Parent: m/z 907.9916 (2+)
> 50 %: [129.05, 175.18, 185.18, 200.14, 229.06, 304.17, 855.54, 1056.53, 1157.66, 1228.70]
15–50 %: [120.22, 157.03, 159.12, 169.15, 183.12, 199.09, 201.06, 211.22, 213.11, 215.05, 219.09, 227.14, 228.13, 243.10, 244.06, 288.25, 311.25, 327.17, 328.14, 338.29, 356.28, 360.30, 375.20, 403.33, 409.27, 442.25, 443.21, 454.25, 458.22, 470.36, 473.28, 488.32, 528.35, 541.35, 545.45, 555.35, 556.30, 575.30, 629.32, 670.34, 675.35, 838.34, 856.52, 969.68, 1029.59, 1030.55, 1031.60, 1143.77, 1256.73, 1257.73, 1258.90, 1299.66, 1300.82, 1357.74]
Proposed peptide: GVFVLAATSNPEGVGLQR
Confidence: 99%
PTMs: none; Formula: C80H131N23O25; Error: +0.0 ppm; Matched intensity: 36%; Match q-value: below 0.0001; Protein's organism: Mycolicibacterium smegmatis; Residues whose order the peaks leave open: G1-V2, P11-E12, G13-V14, G15-Q17
Annotation: 120.22: Imm-F, 129.05: a_2, 157.03: b_2, 175.18: y_1, 304.17: b_3, 403.33: b_4, 473.28: y_4, 555.35: y_5-NH3, 629.32: y_6, 855.54: y_8, 856.52: y_8 13C, 969.68: y_9, 1029.59: a_11, 1056.53: y_10, 1157.66: y_11, 1228.70: y_12, 1299.66: y_13, 1300.82: y_13 13C

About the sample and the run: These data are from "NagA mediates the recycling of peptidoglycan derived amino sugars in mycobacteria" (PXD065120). Source species: Mycolicibacterium smegmatis. Digested with trypsin. Instrument: Orbitrap Fusion. MS2 resolution: low (0.5 m/z tolerance).